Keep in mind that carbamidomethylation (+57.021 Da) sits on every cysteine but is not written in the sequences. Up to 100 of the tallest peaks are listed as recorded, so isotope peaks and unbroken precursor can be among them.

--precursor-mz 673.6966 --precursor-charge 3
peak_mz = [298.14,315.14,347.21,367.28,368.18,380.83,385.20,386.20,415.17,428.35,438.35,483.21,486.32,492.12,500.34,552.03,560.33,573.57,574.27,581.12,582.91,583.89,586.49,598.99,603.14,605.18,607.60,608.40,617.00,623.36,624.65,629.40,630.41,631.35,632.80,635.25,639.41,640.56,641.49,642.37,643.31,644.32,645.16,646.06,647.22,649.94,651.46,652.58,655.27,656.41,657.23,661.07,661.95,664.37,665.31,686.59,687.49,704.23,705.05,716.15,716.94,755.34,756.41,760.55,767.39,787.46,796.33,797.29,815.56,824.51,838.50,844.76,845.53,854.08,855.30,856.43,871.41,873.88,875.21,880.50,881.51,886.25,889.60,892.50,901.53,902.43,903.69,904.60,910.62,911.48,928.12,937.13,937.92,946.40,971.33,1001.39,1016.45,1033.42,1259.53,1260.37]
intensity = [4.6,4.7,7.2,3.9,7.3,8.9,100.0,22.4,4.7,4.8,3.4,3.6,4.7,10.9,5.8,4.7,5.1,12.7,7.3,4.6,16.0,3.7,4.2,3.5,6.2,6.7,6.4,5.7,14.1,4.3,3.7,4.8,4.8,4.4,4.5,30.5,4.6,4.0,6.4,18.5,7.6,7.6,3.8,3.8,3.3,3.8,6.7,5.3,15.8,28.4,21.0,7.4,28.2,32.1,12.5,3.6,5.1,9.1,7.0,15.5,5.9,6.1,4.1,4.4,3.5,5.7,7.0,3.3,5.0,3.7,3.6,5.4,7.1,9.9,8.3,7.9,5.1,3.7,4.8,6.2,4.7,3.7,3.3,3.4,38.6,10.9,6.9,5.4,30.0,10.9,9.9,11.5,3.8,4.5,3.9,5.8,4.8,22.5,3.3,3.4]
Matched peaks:
- y16-18^2, 901.53
- y16^2, 910.62
- y10^2, 582.91
- b17^2, 937.13
- y15^2, 854.08
- b17-18^2, 928.12
- y12^2, 704.23
- y6^2, 380.83
- y4, 486.32
- y6, 760.55
- y5, 623.36
- b12, 1259.53
Sequences that fit:
  AKLDALQDTGMN[Deamidated]HHLLLK: strong, 95%
PTMs: deamidation on N12 | Elemental formula: C88H147N25O27S | Mass error: +3.0 ppm | Intensity explained: 16% | Bond coverage: 8 of 17 | Protein's organism: Mus musculus | Measured neutral mass: 2018.068 Da | Residues whose order the peaks leave open: A1-K2, D4-L6, Q7-D8, T9-N12

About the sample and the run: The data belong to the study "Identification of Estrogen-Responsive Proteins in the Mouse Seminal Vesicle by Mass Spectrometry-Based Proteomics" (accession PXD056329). Taxon: Mus musculus. Experimental condition: strain: CD-1; material: seminal vesicle; health: orchidectomized; treatment: vehicle (corn oil); time: 5 days daily injection, 24 h after last dose. Protease: trypsin. Data acquired on LTQ Orbitrap Velos. The fragment scans are low resolution (about ±0.5 m/z).